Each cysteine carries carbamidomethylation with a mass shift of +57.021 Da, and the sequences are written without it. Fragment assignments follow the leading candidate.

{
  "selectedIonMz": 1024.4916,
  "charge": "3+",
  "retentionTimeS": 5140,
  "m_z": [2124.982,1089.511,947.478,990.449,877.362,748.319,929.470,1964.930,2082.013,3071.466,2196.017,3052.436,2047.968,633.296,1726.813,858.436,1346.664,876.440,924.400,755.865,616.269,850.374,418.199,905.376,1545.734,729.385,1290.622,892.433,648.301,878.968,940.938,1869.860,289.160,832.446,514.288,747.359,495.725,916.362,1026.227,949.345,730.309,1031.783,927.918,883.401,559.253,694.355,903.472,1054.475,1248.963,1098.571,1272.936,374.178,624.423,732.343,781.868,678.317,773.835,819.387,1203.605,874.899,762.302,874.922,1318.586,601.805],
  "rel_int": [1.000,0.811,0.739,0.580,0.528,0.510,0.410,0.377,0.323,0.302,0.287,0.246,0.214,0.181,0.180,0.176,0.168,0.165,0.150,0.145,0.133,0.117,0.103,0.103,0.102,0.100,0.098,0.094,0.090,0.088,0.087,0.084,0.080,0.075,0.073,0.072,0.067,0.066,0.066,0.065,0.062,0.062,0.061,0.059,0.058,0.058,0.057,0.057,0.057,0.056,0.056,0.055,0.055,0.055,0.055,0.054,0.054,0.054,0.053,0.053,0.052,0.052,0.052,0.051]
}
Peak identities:
289.160  y2
418.199  y3
495.725  y8(2+)
514.288  b5
601.805  y10(2+)
616.269  y5-NH3
633.296  y5
729.385  b7
730.309  y6-H2O
748.319  y6
819.387  y14(2+)
858.436  b8-H2O
874.899  y15-NH3(2+)
876.440  b8
877.362  y7
929.470  b9-H2O
940.938  y16(2+)
947.478  b9
990.449  y8
1054.475  y18-NH3(2+)
1089.511  y9
1346.664  y12
1545.734  b14-NH3
1869.860  b17
1964.930  b18-H2O
2082.013  b19
2124.982  y18
2196.017  y19
3071.466  p
Putative IDs:
1) VVTVDTNFAPFDQQYGSIVLEDSQENR: very strong, 99%
Mods: none; Formula: C134H203N35O48; Monoisotopic mass: 3070.4520 Da; Precursor error: +0.3 ppm; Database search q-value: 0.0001; Source protein: Alpha-2-macroglobulin-like isoform X2 (LOC109067848, A0A9Q9Y0I3); Residues: 146-172

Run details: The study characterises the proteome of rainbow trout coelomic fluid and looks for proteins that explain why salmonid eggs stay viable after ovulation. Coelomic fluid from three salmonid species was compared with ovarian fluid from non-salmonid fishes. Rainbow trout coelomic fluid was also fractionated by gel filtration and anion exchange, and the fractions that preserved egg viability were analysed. Proteins were subjected to digestion with trypsin. Acquisition instrument: timsTOF Pro.